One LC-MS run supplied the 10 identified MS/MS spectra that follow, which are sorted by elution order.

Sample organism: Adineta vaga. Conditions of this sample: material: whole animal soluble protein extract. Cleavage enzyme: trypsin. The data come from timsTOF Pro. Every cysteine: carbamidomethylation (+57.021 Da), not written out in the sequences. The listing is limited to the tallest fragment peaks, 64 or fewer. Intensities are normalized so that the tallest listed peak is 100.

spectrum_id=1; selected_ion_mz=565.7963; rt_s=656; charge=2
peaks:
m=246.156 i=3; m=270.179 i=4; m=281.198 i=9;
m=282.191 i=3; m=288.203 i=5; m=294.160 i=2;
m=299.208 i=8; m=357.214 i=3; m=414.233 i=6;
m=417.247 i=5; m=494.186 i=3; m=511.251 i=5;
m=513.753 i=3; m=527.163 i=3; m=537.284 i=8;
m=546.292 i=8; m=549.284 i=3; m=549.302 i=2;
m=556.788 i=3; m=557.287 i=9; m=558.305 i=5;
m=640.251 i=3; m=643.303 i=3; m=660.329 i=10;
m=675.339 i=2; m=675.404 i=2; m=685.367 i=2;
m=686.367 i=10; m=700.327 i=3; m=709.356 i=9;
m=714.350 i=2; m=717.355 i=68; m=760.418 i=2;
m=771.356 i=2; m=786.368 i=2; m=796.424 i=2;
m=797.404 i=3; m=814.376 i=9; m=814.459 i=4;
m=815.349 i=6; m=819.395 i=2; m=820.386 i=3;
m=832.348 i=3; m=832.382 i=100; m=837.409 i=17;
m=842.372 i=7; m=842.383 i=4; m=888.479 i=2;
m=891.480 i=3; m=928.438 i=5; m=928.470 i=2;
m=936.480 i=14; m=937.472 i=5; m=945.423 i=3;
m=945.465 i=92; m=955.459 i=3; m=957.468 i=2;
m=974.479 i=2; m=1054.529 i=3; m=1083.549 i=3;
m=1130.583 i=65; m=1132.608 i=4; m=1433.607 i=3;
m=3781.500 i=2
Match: GKLDGNEELR [99%]
Explained intensity: 72%
Backbone bonds with an ion: 8 of 9
Identified fragments:
mz,ion
832.38,y7
945.47,y8
717.36,y6
1130.58,precursor
660.33,y5
557.29,precursor-NH3++
281.20,b3-H2O
814.38,y7-H2O
299.21,b3
546.29,y4
537.28,y9++
815.35,y7-NH3
414.23,b4
928.44,y8-NH3
417.25,y3
288.20,y2
357.21,KLD internal
700.33,y6-NH3
643.30,y5-NH3
556.79,precursor-H2O++
714.35,b7

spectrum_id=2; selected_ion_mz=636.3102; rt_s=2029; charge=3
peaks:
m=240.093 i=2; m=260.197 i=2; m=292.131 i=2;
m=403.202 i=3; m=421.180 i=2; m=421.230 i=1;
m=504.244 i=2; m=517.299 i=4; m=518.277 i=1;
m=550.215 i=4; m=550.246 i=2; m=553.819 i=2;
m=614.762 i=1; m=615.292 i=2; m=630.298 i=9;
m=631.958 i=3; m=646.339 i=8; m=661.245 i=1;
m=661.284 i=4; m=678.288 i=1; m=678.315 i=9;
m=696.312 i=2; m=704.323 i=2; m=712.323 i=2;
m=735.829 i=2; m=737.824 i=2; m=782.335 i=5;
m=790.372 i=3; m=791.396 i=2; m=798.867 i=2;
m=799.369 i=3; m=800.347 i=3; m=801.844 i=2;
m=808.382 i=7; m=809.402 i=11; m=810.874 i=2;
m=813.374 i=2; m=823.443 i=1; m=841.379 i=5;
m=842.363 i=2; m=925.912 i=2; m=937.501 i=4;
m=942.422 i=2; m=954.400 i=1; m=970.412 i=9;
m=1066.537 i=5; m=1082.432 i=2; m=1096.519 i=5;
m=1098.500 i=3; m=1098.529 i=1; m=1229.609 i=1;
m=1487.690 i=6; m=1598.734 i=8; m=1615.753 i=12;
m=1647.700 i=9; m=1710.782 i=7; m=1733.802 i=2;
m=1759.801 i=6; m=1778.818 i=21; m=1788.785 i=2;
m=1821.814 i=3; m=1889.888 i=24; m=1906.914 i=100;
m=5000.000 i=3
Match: KYQEEYEKYEQELK [99%]
Explained intensity: 71%
Backbone bonds with an ion: 10 of 13
Identified fragments:
mz,ion
1906.91,precursor
1778.82,y13
1615.75,y12
809.40,y6
630.30,precursor-H2O+++
970.41,b7
678.32,b5
1647.70,b12
1598.73,y12-NH3
646.34,y5
808.38,y12++
1487.69,y11
841.38,b6
1066.54,y8
937.50,y7
661.28,b5-NH3
517.30,y4
550.22,YQEE internal
799.37,y12-H2O++
403.20,b3-NH3
1098.50,b8
813.37,a6
260.20,y2
735.83,y11-NH3++
942.42,a7
791.40,y6-H2O
292.13,YQ internal
1229.61,y9

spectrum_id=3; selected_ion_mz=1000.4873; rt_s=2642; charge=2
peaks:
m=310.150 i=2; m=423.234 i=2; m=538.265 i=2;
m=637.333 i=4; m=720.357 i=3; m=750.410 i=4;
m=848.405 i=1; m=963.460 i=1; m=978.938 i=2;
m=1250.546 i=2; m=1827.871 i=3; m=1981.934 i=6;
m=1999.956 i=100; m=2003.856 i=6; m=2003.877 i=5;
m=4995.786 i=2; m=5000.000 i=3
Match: ATHIDVLCQNQPEEFAK [99%]
Explained intensity: 83%
Backbone bonds with an ion: 8 of 16
Identified fragments:
mz,ion
1999.96,precursor
637.33,b6
750.41,b7
720.36,y6
1827.87,y15
538.27,b5
1250.55,y10
310.15,b3
423.23,b4
848.41,y7

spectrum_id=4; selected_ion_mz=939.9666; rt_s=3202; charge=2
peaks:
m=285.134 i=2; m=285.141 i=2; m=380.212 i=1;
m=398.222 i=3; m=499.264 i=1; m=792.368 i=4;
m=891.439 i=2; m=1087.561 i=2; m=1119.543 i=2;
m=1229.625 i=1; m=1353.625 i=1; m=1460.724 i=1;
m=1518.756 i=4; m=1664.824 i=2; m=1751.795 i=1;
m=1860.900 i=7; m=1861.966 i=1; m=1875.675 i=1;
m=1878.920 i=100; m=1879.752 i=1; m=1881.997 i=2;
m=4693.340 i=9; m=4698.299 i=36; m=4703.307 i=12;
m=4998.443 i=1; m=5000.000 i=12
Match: HFITNFDIVCTQQQK [90%]
Explained intensity: 56%
Backbone bonds with an ion: 6 of 14
Identified fragments:
mz,ion
1878.92,precursor
792.37,y6
398.22,b3
1087.56,b9
1119.54,y9
285.13,b2
891.44,y7
499.26,b4
380.21,b3-H2O

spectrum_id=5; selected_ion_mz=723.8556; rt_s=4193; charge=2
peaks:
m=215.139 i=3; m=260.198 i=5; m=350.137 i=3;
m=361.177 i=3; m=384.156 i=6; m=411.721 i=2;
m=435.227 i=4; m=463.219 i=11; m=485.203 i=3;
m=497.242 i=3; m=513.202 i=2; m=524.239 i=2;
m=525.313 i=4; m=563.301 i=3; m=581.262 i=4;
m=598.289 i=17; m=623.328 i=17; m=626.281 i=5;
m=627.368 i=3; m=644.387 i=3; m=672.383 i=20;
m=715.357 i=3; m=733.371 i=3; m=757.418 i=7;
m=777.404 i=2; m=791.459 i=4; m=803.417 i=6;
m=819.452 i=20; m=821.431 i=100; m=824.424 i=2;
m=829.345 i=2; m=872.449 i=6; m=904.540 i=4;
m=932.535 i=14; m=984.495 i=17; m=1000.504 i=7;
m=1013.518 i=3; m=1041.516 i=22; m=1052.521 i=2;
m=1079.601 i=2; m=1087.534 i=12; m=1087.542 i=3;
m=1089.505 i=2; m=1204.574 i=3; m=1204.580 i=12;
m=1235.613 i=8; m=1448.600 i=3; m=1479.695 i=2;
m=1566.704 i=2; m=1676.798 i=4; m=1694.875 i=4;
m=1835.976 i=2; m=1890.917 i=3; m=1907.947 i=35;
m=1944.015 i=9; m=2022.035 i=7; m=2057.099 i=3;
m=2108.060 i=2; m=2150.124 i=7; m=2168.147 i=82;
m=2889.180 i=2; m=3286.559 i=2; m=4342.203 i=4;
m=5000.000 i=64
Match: LEYGYPTPFFGR [90%]
Explained intensity: 36%
Backbone bonds with an ion: 5 of 11
Identified fragments:
mz,ion
821.43,y7
1041.52,y9
623.33,y5
598.29,a5
984.50,y8
1204.58,y10
463.22,b4
384.16,YGY internal
803.42,y7-H2O
626.28,b5
435.23,a4
215.14,a2
350.14,EYG internal
513.20,EYGY internal
Likely co-fragmented peptide: RPLSAFFLFSQDERPDIK (3+, m/z 722.71): y2 260.20, b5 525.31, b6 672.38, y6 757.42, b7 819.45, y7 872.45, b8 932.54, y8 1000.50, b9 1079.60, y9 1087.54, b14 1694.88

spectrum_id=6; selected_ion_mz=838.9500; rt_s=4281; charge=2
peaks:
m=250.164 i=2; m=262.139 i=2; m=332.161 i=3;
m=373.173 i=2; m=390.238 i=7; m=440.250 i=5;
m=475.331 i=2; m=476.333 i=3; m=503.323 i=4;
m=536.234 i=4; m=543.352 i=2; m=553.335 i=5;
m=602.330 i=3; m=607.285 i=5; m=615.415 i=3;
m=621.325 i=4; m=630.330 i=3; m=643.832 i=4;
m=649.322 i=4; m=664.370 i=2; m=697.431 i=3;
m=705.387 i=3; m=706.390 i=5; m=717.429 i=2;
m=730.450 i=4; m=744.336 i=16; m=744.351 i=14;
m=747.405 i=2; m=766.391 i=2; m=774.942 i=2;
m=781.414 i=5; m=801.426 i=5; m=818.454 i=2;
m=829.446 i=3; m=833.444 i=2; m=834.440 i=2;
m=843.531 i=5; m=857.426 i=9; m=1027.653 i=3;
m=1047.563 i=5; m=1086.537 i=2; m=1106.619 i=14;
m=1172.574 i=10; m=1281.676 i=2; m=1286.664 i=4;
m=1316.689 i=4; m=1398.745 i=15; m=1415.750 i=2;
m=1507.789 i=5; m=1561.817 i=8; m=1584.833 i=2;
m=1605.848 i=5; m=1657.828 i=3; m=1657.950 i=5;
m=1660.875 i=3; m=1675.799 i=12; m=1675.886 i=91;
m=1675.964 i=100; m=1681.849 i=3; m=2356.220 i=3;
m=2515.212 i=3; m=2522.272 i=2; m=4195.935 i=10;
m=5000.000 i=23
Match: APFSNIFVHGFVVDK [90%]
Explained intensity: 10%
Backbone bonds with an ion: 6 of 14
Identified fragments:
mz,ion
1398.75,b13-NH3
1047.56,y9
801.43,y7
1605.85,y14
1316.69,b12
630.33,b6
602.33,a6
1415.75,b13
664.37,y6
262.14,y2
Likely co-fragmented peptide: KDEYLALLDKLNIK (2+, m/z 838.49): b3 373.17, b4 536.23, b5 649.32, y6 730.45, b7 833.44, y7 843.53, y9 1027.65

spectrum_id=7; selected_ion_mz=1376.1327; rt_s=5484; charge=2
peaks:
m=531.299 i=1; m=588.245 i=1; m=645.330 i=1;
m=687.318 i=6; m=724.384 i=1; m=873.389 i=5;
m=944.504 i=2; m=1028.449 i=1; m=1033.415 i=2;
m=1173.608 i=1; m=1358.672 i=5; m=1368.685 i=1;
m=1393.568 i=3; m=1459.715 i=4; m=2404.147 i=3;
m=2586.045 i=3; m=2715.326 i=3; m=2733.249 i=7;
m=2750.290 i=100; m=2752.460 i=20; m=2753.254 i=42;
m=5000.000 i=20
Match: VQCAEVWCQMTPDFFQEYVSVK [90%]
Explained intensity: 11%
Backbone bonds with an ion: 7 of 21
Identified fragments:
mz,ion
687.32,b6
1358.67,y11
873.39,b7
1459.72,y12
1393.57,b11
1033.42,b8
724.38,y6
588.25,b5

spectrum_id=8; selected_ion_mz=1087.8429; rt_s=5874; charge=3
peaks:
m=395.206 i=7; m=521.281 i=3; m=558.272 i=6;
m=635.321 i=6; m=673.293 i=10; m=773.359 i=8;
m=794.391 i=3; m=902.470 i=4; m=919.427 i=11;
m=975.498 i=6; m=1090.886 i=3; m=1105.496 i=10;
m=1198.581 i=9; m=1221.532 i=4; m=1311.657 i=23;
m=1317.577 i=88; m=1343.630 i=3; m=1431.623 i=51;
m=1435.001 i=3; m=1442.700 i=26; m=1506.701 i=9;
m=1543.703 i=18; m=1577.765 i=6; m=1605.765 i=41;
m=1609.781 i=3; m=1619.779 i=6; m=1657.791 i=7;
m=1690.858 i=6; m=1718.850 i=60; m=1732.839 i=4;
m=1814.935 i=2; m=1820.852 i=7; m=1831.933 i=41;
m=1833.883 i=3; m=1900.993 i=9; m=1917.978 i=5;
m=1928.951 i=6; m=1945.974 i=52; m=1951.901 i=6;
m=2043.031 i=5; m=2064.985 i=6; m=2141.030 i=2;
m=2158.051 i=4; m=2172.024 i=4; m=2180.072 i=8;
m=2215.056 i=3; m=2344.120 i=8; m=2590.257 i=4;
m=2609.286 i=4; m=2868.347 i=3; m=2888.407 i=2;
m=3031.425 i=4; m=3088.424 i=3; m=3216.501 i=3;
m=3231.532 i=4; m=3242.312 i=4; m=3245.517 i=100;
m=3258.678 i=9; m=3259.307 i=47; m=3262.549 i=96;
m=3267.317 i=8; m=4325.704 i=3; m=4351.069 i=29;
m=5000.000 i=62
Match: VGDDYIVDHAIIMYLINPNGEFVDYYGR [90%]
Explained intensity: 36%
Backbone bonds with an ion: 13 of 27
Identified fragments:
mz,ion
1718.85,b15
1945.97,b17
1831.93,b16
1605.77,b14
1442.70,b13
1311.66,b12
1543.70,y13
919.43,y7
1105.50,y9
673.29,y5
1506.70,b26-H2O++
1198.58,b11
395.21,y3
1928.95,b17-NH3
1690.86,a15
558.27,y4
1577.77,a14
1917.98,a17
2043.03,b18
3088.42,y26-NH3
521.28,IIMY internal

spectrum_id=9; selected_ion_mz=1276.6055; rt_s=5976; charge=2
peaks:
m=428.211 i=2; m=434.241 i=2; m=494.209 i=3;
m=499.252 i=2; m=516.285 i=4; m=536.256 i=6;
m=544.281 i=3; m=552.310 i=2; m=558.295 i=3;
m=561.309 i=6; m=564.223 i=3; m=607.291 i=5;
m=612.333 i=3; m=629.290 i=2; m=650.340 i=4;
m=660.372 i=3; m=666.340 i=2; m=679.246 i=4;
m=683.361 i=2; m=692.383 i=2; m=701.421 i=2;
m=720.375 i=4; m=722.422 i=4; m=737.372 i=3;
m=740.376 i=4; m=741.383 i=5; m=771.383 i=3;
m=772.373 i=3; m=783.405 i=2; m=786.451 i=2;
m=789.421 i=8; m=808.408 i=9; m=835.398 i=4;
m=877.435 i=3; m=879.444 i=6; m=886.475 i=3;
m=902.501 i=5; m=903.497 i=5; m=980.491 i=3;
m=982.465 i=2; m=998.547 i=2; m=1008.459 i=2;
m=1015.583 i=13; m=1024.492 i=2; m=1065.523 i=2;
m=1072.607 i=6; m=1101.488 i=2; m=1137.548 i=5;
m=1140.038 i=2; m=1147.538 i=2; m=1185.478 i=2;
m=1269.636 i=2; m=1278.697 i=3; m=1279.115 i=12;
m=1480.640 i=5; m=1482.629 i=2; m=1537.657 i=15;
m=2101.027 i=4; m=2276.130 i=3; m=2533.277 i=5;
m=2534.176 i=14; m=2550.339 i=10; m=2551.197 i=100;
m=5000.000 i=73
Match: YNALVVELLGPSLEDLFDNCDR [90%]
Explained intensity: 18%
Backbone bonds with an ion: 8 of 21
Identified fragments:
mz,ion
1537.66,y13
1015.58,b9
789.42,b7
1072.61,b10
561.31,b5
1480.64,y12
903.50,b8 isotope
902.50,b8
679.25,y5
660.37,b6
544.28,b5-NH3
564.22,y4
998.55,b9-NH3

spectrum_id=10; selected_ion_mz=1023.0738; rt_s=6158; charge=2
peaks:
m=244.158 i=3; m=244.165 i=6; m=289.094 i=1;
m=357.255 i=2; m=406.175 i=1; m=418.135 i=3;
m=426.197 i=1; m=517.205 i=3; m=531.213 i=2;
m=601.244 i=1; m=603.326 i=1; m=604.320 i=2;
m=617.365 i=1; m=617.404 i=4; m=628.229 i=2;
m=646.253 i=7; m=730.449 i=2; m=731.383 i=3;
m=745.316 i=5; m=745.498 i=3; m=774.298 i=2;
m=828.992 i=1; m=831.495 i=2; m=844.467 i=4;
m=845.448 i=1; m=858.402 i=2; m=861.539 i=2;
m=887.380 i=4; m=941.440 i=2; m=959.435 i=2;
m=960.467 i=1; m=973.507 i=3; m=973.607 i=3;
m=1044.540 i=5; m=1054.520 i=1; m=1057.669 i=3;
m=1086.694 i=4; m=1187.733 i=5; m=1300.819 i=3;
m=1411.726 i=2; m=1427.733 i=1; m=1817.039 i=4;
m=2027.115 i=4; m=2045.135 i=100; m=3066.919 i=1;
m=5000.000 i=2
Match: DICQEVLTLLDKFLIPK [99%]
Explained intensity: 75%
Backbone bonds with an ion: 12 of 16
Identified fragments:
mz,ion
2045.14,precursor
646.25,b5
244.17,y2
1187.73,y10
745.32,b6
1817.04,y15
1086.69,y9
617.40,y5
418.14,CQE internal
517.21,b4
973.61,y8
1300.82,y11
745.50,y6
858.40,b7
941.44,b8-H2O
959.44,b8
357.26,y3
1411.73,b12-NH3
628.23,b5-H2O
1054.52,b9-H2O
828.99,y14++